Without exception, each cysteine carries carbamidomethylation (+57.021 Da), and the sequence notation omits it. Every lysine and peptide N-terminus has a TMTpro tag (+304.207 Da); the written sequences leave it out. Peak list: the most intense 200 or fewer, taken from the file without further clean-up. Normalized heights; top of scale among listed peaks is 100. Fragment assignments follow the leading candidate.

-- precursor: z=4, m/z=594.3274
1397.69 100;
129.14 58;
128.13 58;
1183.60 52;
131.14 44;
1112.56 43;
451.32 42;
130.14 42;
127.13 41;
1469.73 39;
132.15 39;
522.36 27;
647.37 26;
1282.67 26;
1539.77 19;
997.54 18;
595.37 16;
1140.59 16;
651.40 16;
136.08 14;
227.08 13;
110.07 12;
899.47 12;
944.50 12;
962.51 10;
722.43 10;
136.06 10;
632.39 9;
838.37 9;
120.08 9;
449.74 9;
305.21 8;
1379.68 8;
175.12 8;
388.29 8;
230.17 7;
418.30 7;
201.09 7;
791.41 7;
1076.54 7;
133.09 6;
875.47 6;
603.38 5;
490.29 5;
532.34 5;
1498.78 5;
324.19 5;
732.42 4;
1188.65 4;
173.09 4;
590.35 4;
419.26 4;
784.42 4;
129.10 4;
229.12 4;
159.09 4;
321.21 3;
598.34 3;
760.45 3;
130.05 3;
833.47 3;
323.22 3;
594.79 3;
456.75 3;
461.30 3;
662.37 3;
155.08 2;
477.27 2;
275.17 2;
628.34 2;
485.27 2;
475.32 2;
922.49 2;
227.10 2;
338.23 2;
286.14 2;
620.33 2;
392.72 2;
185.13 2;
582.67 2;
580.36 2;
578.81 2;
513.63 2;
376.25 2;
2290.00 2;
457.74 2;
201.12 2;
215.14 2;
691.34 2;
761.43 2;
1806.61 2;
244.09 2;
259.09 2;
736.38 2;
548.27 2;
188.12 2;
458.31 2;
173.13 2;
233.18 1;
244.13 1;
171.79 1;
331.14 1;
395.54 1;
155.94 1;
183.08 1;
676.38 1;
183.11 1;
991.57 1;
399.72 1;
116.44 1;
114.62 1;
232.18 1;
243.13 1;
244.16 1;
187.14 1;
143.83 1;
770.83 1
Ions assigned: 451.32 y1, 522.36 y2, 651.40 y3, 722.43 y4, 376.25 b1, 475.32 b2, 590.35 b3, 647.37 b4, 784.42 b5, 392.72 b5(2+), 449.74 b6(2+), 997.54 b7, 1112.56 b8, 1183.60 b9, 1282.67 b10, 1397.69 b11, 1539.77 b13, 548.27 b8-NH3(2+), 1379.68 b11-H2O, 173.09 int. AE-CO, 183.08 int. AE-H2O, 185.13 int. AI, 201.09 int. AE, 286.14 int. VDA, 110.07 imm H, 305.21 cleaved tag, 127.13 reporter ion, 128.13 reporter ion, 129.14 reporter ion, 130.14 reporter ion, 131.14 reporter ion, 132.15 reporter ion
Hits:
- AVDGHNVDAVDAAIAEAK (confident)
Modifications: only the fixed ones; Molecular formula: C90[13C]14H170N24[15N]4O34; Calculated monoisotopic mass: 2373.2785 Da; Intensity explained: 66%; Backbone bonds with an ion: 16 of 17; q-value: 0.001; Precursor neutral mass: 2373.280 Da

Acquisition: enzyme=trypsin. The peptides were measured on Orbitrap Exploris 480. Processing: isotope clusters collapsed and converted to charge 1; other peaks left as measured.